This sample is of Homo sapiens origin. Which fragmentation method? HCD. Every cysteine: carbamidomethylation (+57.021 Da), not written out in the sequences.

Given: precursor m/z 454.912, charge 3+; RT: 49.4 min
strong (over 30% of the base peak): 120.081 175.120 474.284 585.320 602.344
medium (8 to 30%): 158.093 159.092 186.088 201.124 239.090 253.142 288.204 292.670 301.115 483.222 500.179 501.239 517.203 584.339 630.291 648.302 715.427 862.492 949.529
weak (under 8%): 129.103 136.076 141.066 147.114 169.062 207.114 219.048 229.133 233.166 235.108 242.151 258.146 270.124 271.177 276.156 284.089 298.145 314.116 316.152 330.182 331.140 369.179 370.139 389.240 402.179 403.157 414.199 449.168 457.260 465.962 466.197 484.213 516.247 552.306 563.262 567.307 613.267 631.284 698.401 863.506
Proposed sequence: NADLSFLQWIR
Probability correct: 99%
Runners-up: none in contention
PTMs: none
Formula: C63H95N17O17
Monoisotopic mass: 1361.7092 Da
Matched intensity: 71%
Bonds covered: 9 of 10
Source protein: Receptor tyrosine-protein kinase erbB-3 (ERBB3, P21860)
Taxon: Homo sapiens
Neutral mass: 1361.714 Da
Order not fixed by the main ion series: N1-A2
Marked peaks: [(120.081, "F immonium"), (158.093, "a2"), (159.092, "W immonium"), (169.062, "b2-NH3"), (175.120, "y1"), (186.088, "b2"), (201.124, "internal-LS"), (207.114, "internal-SF-CO"), (229.133, "y3-NH3^2"), (235.108, "internal-SF"), (242.151, "internal-LQ"), (271.177, "y2-NH3"), (284.089, "b3-NH3"), (288.204, "y2"), (301.115, "b3"), (316.152, "internal-DLS"), (414.199, "b4"), (457.260, "y3-NH3"), (474.284, "y3"), (483.222, "b5-H2O"), (585.320, "y4-NH3"), (602.344, "y4"), (630.291, "b6-H2O"), (648.302, "b6"), (698.401, "y5-NH3"), (715.427, "y5"), (862.492, "y6"), (949.529, "y7")]